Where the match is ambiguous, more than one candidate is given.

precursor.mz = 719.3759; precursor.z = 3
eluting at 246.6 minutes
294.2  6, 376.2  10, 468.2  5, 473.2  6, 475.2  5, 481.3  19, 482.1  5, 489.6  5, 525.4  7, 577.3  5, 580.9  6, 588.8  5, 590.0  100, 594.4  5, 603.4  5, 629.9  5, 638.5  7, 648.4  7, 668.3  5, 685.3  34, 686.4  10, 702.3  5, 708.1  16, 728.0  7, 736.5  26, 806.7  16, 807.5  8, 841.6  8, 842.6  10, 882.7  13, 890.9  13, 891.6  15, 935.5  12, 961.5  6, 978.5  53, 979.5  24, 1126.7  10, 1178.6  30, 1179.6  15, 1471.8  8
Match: [TMT6plex]-SLFASAENEPPVPLVGNW
Posterior probability: 90%
Theoretical neutral mass: 2155.1153 Da
Intensity explained: 70%
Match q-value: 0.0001
Protein's organism: Rattus norvegicus
Peak annotations:
- 590.0: b(9)++
- 978.5: y(9)
- 685.3: y(6)
- 1178.6: b(9)
- 736.5: b(12)++
- 979.5: y(9) 13C
- 1179.6: b(9) 13C
- 890.9: b(15)++
- 935.5: b(7)
- 376.2: y(3)
- 686.4: y(6) 13C
- 841.6: b(14)++
- 1471.8: b(12)
- 648.4: b(4)
- 638.5: b(10)++
- 525.4: b(8)++
- 580.9: b(9)-H2O++
- 961.5: y(9)-NH3
- 475.2: y(4)
- 668.3: y(6)-NH3
- 577.3: b(3)

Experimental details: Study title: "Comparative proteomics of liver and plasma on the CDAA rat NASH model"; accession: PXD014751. Species: Rattus norvegicus. Conditions of this sample: strain: Han Wistar (RjHan:WI); time: 12 weeks on diet; diet: CDAA and CSAA animals mixed in one TMT plex. The proteins had been digested by trypsin. MS/MS on Orbitrap Fusion Lumos, fragmentation by CID. Expect fragment mass errors of up to 0.5 m/z.